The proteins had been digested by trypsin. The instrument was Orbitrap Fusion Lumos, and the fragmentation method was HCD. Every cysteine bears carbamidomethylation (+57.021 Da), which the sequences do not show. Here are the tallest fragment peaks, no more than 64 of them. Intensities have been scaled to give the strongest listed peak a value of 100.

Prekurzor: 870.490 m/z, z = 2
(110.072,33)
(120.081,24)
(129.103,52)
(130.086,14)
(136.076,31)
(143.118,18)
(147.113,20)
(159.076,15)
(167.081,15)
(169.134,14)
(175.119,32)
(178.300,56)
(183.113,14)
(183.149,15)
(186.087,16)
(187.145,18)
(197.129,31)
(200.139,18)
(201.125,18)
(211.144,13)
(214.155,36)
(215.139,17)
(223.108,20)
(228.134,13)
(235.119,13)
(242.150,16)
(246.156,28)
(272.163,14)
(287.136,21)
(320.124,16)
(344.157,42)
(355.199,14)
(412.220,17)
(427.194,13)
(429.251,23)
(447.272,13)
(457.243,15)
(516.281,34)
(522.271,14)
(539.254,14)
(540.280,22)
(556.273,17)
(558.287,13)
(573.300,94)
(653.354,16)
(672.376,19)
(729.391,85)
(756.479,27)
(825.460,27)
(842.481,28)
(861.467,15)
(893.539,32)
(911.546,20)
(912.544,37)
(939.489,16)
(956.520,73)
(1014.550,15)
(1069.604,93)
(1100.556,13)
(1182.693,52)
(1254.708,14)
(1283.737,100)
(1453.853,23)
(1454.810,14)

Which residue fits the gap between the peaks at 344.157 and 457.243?
With a residue mass of 113.084, leucine or isoleucine (L/I) matches the gap of 113.086.

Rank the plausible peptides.
TGQGITLINIGVGPSNAK
Estimated confidence: very strong, 98%

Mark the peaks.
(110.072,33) ?
(120.081,24) ?
(129.103,52) y1-H2O
(130.086,14) y1-NH3
(136.076,31) ?
(143.118,18) ?
(147.113,20) y1
(159.076,15) b2
(167.081,15) ?
(169.134,14) ?
(175.119,32) ?
(178.300,56) ?
(183.113,14) ?
(183.149,15) ?
(186.087,16) GQ internal
(187.145,18) IT-CO internal
(197.129,31) IT-H2O internal
(200.139,18) y2-H2O
(201.125,18) y2-NH3
(211.144,13) ?
(214.155,36) ?
(215.139,17) IT internal
(223.108,20) ?
(228.134,13) IN internal
(235.119,13) ?
(242.150,16) ?
(246.156,28) ?
(272.163,14) GIT internal
(287.136,21) b3
(320.124,16) ?
(344.157,42) b4
(355.199,14) ?
(412.220,17) ?
(427.194,13) ?
(429.251,23) a5
(447.272,13) ?
(457.243,15) b5
(516.281,34) y5
(522.271,14) ?
(539.254,14) ?
(540.280,22) b6-H2O
(556.273,17) y6-NH3
(558.287,13) b6
(573.300,94) y6
(653.354,16) ?
(672.376,19) y7
(729.391,85) y8
(756.479,27) ?
(825.460,27) y9-NH3
(842.481,28) y9
(861.467,15) ?
(893.539,32) ?
(911.546,20) ?
(912.544,37) ?
(939.489,16) y10-NH3
(956.520,73) y10
(1014.550,15) ?
(1069.604,93) y11
(1100.556,13) ?
(1182.693,52) y12
(1254.708,14) ?
(1283.737,100) y13
(1453.853,23) y15
(1454.810,14) ?

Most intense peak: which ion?
You are looking at y13 at m/z 1283.737, which corresponds to the last 13 residues (TLINIGVGPSNAK), charge 1+.

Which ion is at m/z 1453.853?
m/z 1453.853, ion y15, the last 15 residues (GITLINIGVGPSNAK), charge 1+.